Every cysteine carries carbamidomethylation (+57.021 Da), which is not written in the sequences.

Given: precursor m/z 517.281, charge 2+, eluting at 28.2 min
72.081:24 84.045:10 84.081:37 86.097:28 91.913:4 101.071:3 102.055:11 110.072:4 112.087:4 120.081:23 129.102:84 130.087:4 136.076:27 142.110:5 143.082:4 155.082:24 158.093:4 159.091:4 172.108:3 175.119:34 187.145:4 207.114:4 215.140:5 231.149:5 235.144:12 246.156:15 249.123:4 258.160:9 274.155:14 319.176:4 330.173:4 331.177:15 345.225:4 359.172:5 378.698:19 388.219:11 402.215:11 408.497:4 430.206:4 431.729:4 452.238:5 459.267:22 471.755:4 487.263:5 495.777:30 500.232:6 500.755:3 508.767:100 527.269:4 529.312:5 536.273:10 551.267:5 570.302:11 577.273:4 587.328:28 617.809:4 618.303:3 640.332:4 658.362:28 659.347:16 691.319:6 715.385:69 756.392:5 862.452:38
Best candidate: (carb)-KFGAQNVAR
Estimated probability: 99%
Other possibilities: none found
Formula: C44H72N16O13; Bonds covered: 8 of 8; Order not fixed by the main ion series: none
Assignments:
72.081 24 imm. V
84.045 10 imm. Q-NH3
84.081 37 imm. K-NH3
86.097 28 unknown
91.913 4 unknown
101.071 3 imm. Q
102.055 11 unknown
110.072 4 unknown
112.087 4 imm. R-NH3
120.081 23 imm. F
129.102 84 unknown
130.087 4 unknown
136.076 27 unknown
142.110 5 unknown
143.082 4 unknown
155.082 24 unknown
158.093 4 y1-NH3
159.091 4 unknown
172.108 3 b1
175.119 34 y1
187.145 4 unknown
207.114 4 unknown
215.140 5 unknown
231.149 5 unknown
235.144 12 unknown
246.156 15 y2
249.123 4 unknown
258.160 9 unknown
274.155 14 unknown
319.176 4 b2
330.173 4 unknown
331.177 15 unknown
345.225 4 y3
359.172 5 b3-NH3
378.698 19 unknown
388.219 11 unknown
402.215 11 unknown
408.497 4 unknown
430.206 4 b4-NH3
431.729 4 y8++
452.238 5 unknown
459.267 22 y4
471.755 4 unknown
487.263 5 unknown
495.777 30 unknown
500.232 6 unknown
500.755 3 unknown
508.767 100 prec-NH3++
527.269 4 unknown
529.312 5 unknown
536.273 10 unknown
551.267 5 unknown
570.302 11 y5-NH3
577.273 4 unknown
587.328 28 y5
617.809 4 unknown
618.303 3 unknown
640.332 4 unknown
658.362 28 y6
659.347 16 unknown
691.319 6 unknown
715.385 69 y7
756.392 5 unknown
862.452 38 y8

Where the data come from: Taxon: Homo sapiens. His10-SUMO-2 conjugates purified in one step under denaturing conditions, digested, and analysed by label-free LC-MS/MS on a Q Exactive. Sample conditions: strain: U2OS; treatment: hydroxyurea; time: 24 h; extract: His10-SUMO-2 conjugate purification (denaturing). The digest was prepared with trypsin. The peptide ions were fragmented by HCD.